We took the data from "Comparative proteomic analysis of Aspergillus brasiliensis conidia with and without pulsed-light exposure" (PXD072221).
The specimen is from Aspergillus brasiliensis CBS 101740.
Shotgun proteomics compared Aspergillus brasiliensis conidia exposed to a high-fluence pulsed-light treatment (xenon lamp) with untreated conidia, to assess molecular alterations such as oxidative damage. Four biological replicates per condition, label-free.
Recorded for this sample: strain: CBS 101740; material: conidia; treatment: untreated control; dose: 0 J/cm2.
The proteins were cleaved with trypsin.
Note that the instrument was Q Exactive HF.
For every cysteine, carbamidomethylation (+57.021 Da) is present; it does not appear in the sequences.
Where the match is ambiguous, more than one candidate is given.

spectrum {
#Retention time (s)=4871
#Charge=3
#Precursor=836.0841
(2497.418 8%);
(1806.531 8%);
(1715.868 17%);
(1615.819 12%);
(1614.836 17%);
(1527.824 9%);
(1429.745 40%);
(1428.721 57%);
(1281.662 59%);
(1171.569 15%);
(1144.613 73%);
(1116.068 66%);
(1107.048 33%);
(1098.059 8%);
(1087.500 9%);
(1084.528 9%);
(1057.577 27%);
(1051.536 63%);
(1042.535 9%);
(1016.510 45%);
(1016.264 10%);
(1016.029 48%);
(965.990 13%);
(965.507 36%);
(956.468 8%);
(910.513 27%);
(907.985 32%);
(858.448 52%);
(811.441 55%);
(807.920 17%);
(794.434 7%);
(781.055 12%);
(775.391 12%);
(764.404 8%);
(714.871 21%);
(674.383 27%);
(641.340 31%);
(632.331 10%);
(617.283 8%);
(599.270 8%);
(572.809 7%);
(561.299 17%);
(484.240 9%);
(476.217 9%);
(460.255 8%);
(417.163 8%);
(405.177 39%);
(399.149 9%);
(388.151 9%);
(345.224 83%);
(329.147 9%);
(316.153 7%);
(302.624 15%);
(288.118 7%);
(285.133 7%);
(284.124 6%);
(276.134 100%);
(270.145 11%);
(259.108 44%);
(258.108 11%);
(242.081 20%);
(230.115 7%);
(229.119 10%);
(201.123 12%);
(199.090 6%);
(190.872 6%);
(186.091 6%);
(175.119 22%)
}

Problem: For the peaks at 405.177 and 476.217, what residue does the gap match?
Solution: Gap 71.040: alanine (A), residue mass 71.037.

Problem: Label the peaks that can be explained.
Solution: 175.119 = y1 | 201.123 = internal-VT | 230.115 = internal-QE-CO | 258.108 = internal-QE | 259.108 = b2-NH3 | 276.134 = b2 | 285.133 = internal-FH | 288.118 = internal-ATD | 316.153 = internal-TDV | 329.147 = internal-QEA | 345.224 = y3 | 388.151 = b3-NH3 | 405.177 = b3 | 417.163 = internal-EATD | 460.255 = y4 | 476.217 = b4 | 561.299 = y5 | 572.809 = y10^2+ | 632.331 = y11-H2O^2+ | 641.340 = y11^2+ | 674.383 = y6 | 714.871 = y12^2+ | 764.404 = y13^2+ | 807.920 = y14^2+ | 811.441 = y7 | 858.448 = y15^2+ | 907.985 = y16^2+ | 910.513 = y8 | 965.507 = y17^2+ | 1016.029 = y18^2+ | 1042.535 = y19-H2O^2+ | 1051.536 = y19^2+ | 1057.577 = y9 | 1107.048 = y20-H2O^2+ | 1116.068 = y20^2+ | 1144.613 = y10 | 1171.569 = y21-NH3^2+ | 1281.662 = y11 | 1428.721 = y12 | 1527.824 = y13 | 1614.836 = y14 | 1715.868 = y15

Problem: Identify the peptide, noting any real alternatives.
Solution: FQEATDVTSVFHSFVHLTDGLR
Confidence: confident, 99%
Runners-up: none close

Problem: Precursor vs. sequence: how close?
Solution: The computed m/z is 836.0836; the error is therefore +0.7 ppm.

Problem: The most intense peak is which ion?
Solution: Peak at m/z 276.134, assigned b2: the first 2 residues (FQ), charge 1+.

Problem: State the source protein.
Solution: Nephrocystin 3-like N-terminal domain-containing protein (ASPBRDRAFT_162737, A0A1L9U5M6), residues 1690 to 1711.